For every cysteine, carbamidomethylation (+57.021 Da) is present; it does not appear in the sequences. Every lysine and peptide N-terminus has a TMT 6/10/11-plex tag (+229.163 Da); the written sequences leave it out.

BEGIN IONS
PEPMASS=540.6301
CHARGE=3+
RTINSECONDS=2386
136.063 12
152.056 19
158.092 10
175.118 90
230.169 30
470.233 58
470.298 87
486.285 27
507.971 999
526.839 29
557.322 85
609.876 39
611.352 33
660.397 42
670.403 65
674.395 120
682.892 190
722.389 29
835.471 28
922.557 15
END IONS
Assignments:
y1-17	158.09
y1	175.12
cleaved tag	230.17
y4-98	470.23
b8^2+	470.30
b4	486.29
precursor-98^3+	507.97
b9^2+	526.84
b5	557.32
b11-98^2+	609.88
y12-98^2+	611.35
b6	670.40
b12-98^2+	674.40
b8-17	922.56
Interpretation: AGAGALLRLPS(ph)ER (0.99)
Monoisotopic mass: 1618.8759 Da; Backbone bonds with an ion: 6 of 12; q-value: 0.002; Protein match: Peripherin (PRPH, P41219); Location: 65-77; Species: Homo sapiens; Neutral mass: 1618.868 Da

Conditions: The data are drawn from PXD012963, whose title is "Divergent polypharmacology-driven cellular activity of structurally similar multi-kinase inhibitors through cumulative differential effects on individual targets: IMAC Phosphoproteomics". Sample: Homo sapiens. Experimental condition: strain: NCI-H1155; material: cells; health: lung cancer cell line; dose: 1 µM; time: 3 h; extract: IMAC phosphopeptide enrichment; tmt channels: DMSO vehicle, foretinib, cabozantinib (duplicates each). Enzyme: trypsin. Instrument | Q Exactive.